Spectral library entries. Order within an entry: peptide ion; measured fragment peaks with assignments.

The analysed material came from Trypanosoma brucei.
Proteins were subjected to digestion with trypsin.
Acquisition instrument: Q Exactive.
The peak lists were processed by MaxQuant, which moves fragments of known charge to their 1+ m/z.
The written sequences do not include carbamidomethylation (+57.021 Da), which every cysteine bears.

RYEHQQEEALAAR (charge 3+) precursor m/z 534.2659
101.072 26 imm(Q)
102.056 8 imm(E)
110.072 30 imm(H)
129.103 21
136.076 7 imm(Y)
147.113 6
175.119 22 y1
240.098 7
317.194 19 y3
430.278 21 y4
449.215 31 b3
501.315 34 y5
558.279 27 a4
586.273 100 b4
603.301 32
630.358 42 y6
686.340 15 a5
714.333 67 b5
731.360 19
741.391 7 y7-H2O
759.401 46 y7
806.341 6
814.396 10 a6
825.362 8 b6-NH3
842.392 32 b6
869.449 11 y8-H2O
870.440 12 y8-NH3
887.459 30 y8
954.405 9 b7-NH3
971.432 23 b7
980.488 8
997.505 21 y9-H2O
1001.456 7
1083.445 9 b8-NH3
1100.480 20 b8
1154.490 9 b9-NH3
1287.611 9
1566.739 23
1583.763 60
1600.787 62 parent
Assignment confidence: 99%